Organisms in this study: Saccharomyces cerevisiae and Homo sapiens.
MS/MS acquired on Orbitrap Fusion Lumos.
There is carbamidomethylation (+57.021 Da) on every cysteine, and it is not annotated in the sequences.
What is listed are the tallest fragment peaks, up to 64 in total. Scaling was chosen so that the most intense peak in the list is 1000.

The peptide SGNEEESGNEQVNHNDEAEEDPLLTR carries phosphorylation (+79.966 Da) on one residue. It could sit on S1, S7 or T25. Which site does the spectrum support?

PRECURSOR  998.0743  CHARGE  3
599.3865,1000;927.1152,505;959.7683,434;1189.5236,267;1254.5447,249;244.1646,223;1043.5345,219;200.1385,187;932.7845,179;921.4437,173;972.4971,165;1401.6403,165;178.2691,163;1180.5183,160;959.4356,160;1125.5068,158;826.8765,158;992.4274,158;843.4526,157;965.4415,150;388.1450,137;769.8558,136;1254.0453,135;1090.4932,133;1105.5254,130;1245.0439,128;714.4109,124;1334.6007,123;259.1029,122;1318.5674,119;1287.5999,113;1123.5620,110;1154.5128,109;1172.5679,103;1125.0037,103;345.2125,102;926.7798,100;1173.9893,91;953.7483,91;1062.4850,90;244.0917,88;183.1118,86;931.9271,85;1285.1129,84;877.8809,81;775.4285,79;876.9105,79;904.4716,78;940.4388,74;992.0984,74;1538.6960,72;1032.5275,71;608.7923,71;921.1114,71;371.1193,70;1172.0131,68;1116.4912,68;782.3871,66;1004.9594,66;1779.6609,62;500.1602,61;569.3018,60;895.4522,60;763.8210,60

S7 accounts for b3 at 259.1029, b4 at 388.1450 and y20++ at 1173.9893, which S1 cannot do. The fragment evidence, y5 at 599.3865, y8 at 972.4971 and y9 at 1043.5345, agrees with S7 but not with T25. The modification resides on S7; written in full, SGNEEES(ph)GNEQVNHNDEAEEDPLLTR.

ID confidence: 99%
Annotated peaks: 599.3865 is y5, 714.4109 is y6, 843.4526 is y7, 972.4971 is y8, 1043.5345 is y9, 1172.5679 is y10, 1287.5999 is y11, 1401.6403 is y12, 1538.6960 is y13, 769.8558 is y13++, 826.8765 is y14++, 940.4388 is y16++, 1004.9594 is y17++, 1090.4932 is y19++, 1173.9893 is y20++, 259.1029 is b3, 388.1450 is b4, 931.9271 is y16-NH3++, 1125.0037 is y20-H3PO4++, 1189.5236 is y21-H3PO4++, 1254.0453 is y22-H3PO4++, 1318.5674 is y23-H3PO4++, 371.1193 is b4-NH3, 500.1602 is b5-NH3, 244.0917 is int. NE, 1125.5068 is y20-H3PO4++ M+1, 1254.5447 is y22-H3PO4++ M+1